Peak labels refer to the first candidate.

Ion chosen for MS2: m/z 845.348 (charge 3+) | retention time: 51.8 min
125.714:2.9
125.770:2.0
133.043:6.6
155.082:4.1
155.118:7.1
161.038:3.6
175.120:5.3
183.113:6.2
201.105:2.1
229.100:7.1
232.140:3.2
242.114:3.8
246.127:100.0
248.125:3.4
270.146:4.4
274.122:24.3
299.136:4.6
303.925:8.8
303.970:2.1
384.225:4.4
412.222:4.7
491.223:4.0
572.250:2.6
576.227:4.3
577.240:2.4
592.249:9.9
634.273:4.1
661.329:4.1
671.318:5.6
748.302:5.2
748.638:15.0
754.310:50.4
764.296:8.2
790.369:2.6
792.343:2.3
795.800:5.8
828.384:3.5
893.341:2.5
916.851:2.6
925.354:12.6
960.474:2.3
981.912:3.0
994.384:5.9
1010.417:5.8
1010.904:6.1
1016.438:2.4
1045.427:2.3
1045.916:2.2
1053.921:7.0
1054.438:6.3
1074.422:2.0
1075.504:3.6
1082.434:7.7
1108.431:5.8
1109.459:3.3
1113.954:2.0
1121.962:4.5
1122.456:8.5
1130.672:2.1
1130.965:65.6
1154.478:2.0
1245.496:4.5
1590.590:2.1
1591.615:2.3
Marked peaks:
- 133.043: a1
- 155.082: PG internal
- 175.120: y1
- 242.114: PGS internal
- 246.127: a2
- 274.122: b2
- 299.136: PGSG internal
- 412.222: PGSGI internal
- 572.250: b6
- 592.249: y4
- 754.310: y20+++
- 764.296: y6
- 795.800: y13++
- 893.341: y7
- 916.851: y15-NH3++
- 925.354: y15++
- 981.912: y16++
- 994.384: y8
- 1010.417: y17++
- 1045.427: y18-NH3++
- 1053.921: y18++
- 1082.434: y19++
- 1108.431: y9
- 1121.962: y20-H2O++
- 1122.456: y20-NH3++
- 1130.965: y20++
- 1245.496: y10
- 1590.590: y13
Plausible peptides:
- C(cam)LPGSGIC(cam)VGC(cam)QHNTEGDQC(cam)ER 99%
Theoretical neutral mass: 2533.0203 Da | Share of listed intensity explained: 72% | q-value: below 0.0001 | Neutral mass: 2533.022 Da | Residues the ladder does not order: C1-L2, C8-V9, G10-Q12, G17-D18, Q19-E21

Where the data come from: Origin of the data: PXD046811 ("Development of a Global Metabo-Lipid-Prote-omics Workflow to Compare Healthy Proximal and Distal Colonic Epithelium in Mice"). Source organism: Mus musculus. Conditions of this sample: genotype: wild type; health: healthy. Enzymatic digestion was performed using trypsin. Acquisition: HCD on Q Exactive HF-X.